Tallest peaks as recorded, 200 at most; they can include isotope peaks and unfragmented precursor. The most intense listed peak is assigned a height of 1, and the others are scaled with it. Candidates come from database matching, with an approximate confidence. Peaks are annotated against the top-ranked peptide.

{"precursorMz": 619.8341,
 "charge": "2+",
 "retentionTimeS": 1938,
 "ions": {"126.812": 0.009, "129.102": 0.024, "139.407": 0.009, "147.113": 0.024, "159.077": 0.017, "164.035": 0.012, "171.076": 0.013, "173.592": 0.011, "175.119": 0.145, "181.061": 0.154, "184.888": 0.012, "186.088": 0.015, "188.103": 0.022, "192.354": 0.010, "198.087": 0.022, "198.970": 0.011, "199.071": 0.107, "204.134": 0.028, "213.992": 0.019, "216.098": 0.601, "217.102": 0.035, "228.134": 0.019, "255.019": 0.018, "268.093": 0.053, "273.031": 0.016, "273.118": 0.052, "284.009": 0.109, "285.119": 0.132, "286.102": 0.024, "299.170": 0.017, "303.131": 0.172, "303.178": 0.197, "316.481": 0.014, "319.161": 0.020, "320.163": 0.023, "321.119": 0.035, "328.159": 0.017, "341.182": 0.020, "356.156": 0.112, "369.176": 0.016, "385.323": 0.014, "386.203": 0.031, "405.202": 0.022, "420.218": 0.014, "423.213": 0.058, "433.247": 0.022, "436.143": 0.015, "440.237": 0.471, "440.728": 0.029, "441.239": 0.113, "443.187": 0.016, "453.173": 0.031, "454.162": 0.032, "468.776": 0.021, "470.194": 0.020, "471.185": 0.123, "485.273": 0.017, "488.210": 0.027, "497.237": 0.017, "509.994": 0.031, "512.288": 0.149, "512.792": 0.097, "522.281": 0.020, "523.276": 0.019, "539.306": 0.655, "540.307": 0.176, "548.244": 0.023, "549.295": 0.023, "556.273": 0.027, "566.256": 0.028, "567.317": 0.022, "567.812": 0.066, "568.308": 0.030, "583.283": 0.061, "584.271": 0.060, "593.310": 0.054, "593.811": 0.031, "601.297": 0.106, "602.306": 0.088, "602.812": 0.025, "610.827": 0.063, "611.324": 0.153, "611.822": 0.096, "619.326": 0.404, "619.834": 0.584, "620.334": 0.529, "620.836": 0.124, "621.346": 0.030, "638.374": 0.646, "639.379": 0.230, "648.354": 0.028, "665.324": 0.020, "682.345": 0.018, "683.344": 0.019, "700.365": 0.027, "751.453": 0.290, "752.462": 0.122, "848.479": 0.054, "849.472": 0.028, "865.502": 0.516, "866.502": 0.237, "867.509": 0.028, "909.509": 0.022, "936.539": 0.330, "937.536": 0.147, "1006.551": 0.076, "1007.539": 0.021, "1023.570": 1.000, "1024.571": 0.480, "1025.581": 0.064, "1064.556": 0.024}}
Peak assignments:
* 175.119 = y1 +R
* 303.178 = y2 +Q
* 440.237 = y3 +H
* 539.306 = y4 +V
* 638.374 = y5 +V
* 751.453 = y6 +L
* 865.502 = y7 +N
* 936.539 = y8 +A
* 468.776 = y8 2+
* 1023.570 = y9 +S
* 512.288 = y9 2+
* 216.098 = b2 +SQ
* 303.131 = b3 +S
* 488.210 = b5 +AN
* 601.297 = b6 +L
* 700.365 = b7 +V
* 1064.556 = b10 +VHQ
* 423.213 = y3-NH3
* 522.281 = y4-NH3
* 848.479 = y7-NH3
* 1006.551 = y9-NH3
* 567.317 = y10-H2O 2+
* 198.087 = b2-H2O
* 199.071 = b2-NH3
* 285.119 = b3-H2O
* 286.102 = b3-NH3
* 356.156 = b4-H2O
* 471.185 = b5-NH3
* 583.283 = b6-H2O
* 584.271 = b6-NH3
* 683.344 = b7-NH3
* 188.103 = a2
* 610.827 = prec-H2O 2+
* 611.324 = prec-NH3 2+
* 619.834 = prec 2+
* 159.077 = int. SA
* 186.088 = int. AN
* 228.134 = int. NL
* 273.118 = int. SAN
* 299.170 = int. ANL
* 386.203 = int. SANL
* 217.102 = b2 13C
* 441.239 = y3 13C
* 512.792 = y9 2+ 13C
* 540.307 = y4 13C
* 611.822 = prec-NH3 2+ 13C
* 620.334 = prec 2+ 13C
* 620.836 = prec 2+ 13C2
* 639.379 = y5 13C
* 752.462 = y6 13C
* 866.502 = y7 13C
* 867.509 = y7 13C2
* 937.536 = y8 13C
* 1024.571 = y9 13C
* 1025.581 = y9 13C2
Peptide matches: {"SQSANLVVHQR": "confident, 99%"}
Precursor mass error: +0.7 ppm | Protein: Zinc finger protein 35 (ZNF35, P13682) | Protein positions: 232-242 | Species: Homo sapiens | Measured neutral mass: 1237.654 Da | Residues whose order the peaks leave open: S1-Q2

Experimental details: The sample was sourced from Homo sapiens. Fragmentation type: HCD.